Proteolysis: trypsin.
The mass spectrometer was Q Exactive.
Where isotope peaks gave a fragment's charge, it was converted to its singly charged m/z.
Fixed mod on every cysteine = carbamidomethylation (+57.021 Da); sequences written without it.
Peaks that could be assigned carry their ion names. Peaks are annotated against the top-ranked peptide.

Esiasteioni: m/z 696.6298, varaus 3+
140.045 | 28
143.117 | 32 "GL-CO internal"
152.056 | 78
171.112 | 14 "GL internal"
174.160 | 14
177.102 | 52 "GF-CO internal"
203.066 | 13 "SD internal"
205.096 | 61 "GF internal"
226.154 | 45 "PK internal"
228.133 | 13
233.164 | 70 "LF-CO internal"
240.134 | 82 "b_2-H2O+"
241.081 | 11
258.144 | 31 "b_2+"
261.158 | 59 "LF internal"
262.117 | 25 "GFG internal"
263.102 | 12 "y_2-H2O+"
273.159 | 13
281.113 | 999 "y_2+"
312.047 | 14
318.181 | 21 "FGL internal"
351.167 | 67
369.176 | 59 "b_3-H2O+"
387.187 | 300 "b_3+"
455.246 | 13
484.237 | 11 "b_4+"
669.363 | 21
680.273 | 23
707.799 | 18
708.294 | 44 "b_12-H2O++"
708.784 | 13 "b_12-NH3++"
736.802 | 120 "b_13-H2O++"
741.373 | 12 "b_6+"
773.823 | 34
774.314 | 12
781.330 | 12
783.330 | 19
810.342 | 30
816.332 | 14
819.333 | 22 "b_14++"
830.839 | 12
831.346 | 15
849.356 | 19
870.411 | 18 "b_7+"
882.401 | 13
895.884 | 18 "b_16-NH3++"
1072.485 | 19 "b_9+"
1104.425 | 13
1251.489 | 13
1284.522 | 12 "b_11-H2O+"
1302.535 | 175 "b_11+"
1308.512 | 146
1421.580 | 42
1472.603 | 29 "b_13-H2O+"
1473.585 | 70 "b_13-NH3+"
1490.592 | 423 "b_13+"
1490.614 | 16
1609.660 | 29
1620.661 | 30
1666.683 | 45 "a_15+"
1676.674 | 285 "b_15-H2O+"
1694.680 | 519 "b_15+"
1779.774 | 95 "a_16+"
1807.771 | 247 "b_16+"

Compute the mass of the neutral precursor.
It comes to 2086.868 Da, via (m/z − 1.00728) × 3.

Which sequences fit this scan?
KEEPKEESDDDMGFGLFD (99%)

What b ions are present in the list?
b2, b3, b4, b6, b7, b9, b11, b13, b14, b15 and b16.

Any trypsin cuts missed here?
2 skipped, after K1 and K5.

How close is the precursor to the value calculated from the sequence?
theoretical_mz=696.6299; error=-0.1 ppm.